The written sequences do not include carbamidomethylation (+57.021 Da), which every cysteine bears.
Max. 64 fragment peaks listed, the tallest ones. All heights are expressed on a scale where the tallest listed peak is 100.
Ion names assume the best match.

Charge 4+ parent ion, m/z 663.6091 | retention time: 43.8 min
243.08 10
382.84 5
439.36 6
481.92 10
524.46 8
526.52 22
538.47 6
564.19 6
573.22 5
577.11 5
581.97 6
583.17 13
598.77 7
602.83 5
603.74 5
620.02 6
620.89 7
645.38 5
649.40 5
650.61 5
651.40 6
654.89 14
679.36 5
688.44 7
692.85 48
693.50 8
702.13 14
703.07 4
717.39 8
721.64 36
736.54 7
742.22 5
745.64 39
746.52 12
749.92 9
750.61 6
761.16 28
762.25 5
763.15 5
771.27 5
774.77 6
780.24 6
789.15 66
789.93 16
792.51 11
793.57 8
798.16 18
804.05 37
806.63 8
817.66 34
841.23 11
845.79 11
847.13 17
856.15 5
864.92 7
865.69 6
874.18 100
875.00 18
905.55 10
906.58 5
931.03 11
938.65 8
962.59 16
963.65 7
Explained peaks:
mz,ion
806.63,y(7)
702.13,y(13)++
745.64,y(14)++
789.15,y(15)++
526.52,y(15)+++
845.79,y(16)++
874.18,y(17)++
583.17,y(17)+++
761.16,y(22)+++
804.05,y(23)+++
847.13,y(24)+++
243.08,b(2)
679.36,b(6)
792.51,b(7)
905.55,b(8)
962.59,b(9)
481.92,b(9)++
906.58,b(8) isotope
963.65,b(9) isotope
Hits:
1) IEEGHLLIGLSSSGLHSN[Deamidated]GFSLVRK [0.85]
Calculated mass: 2650.4079 Da
Precursor mass error: -0.2 ppm
From protein: Phosphoribosylformylglycinamidine cyclo-ligase (purM, P12043)
Protein positions: 172-196
Measured neutral mass: 2650.407 Da
Order not fixed by the main ion series: G4-L6, S13-N18, G19-K25

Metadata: Source species: Bacillus subtilis subsp. subtilis str. 168. Experimental condition: strain: 168 trp+; material: cells (intracellular proteins); extract: Lys-C digest; method: LTQ Orbitrap Elite, CID. The fragmentation method was CID. Fragment masses are of low resolution, good to about 0.5 m/z.